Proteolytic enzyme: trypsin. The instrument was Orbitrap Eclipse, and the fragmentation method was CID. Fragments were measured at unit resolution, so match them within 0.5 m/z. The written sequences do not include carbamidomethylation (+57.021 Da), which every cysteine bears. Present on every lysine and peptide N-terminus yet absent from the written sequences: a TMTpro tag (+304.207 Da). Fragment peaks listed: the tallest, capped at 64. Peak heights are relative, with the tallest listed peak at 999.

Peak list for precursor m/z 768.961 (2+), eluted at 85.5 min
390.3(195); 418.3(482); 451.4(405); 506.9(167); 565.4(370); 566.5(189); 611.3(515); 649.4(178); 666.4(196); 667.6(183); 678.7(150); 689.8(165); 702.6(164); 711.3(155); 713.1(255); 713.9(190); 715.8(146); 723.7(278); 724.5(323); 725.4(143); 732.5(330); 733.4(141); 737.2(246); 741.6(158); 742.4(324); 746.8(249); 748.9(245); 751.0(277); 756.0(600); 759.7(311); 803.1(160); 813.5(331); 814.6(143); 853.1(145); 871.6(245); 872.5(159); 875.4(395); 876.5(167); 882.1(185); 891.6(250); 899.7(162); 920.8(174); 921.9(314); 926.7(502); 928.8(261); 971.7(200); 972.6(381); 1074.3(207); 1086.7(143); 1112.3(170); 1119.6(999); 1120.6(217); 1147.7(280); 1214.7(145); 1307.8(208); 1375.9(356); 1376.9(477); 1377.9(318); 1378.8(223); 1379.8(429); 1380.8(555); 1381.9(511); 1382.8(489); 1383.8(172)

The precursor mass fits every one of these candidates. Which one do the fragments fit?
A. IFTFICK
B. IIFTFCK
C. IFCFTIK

Candidate A. Count the b and y ions that match: 12 for A, 7 for B and 8 for C.

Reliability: 0.99
Explained peaks:
451.4	y1
611.3	y2
724.5	y3
871.6	y4
972.6	y5
1119.6	y6
418.3	b1
565.4	b2
666.4	b3
813.5	b4
926.7	b5
1086.7	b6
390.3	a1
759.7	precursor-18^2
725.4	y3+i
814.6	b4+i
872.5	y4+i
1120.6	y6+i